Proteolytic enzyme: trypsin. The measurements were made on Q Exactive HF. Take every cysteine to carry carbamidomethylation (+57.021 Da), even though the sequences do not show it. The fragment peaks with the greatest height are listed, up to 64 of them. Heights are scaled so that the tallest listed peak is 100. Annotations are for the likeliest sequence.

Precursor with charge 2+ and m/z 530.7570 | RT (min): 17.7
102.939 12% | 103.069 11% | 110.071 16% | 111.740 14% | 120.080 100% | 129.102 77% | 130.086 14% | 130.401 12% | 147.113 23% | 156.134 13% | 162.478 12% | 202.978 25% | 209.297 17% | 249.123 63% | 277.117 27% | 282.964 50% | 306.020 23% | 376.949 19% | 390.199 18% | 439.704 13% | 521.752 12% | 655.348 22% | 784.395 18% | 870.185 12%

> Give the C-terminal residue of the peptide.
Lysine (K)

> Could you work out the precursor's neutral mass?
That works out to 1059.499 Da: (m/z − 1.00728) × 2.

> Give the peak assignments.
{"y1 +K": 147.113, "y3 +NE": 390.199, "y5 +HK": 655.348, "y6 +E": 784.395, "b2 +FE": 277.117, "y1-H2O": 129.102, "y1-NH3": 130.086, "a2": 249.123, "precursor-H2O++": 521.752, "H immonium": 110.071, "F immonium": 120.080}

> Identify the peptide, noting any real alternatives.
FEEHKNEK
Confidence: secure

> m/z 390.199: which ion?
m/z 390.199 represents y3, namely the last 3 residues (NEK), charge 1+.

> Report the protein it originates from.
NADH dehydrogenase [ubiquinone] 1 beta subcomplex subunit 9 (NDUFB9, Q9Y6M9), residues 48 to 55.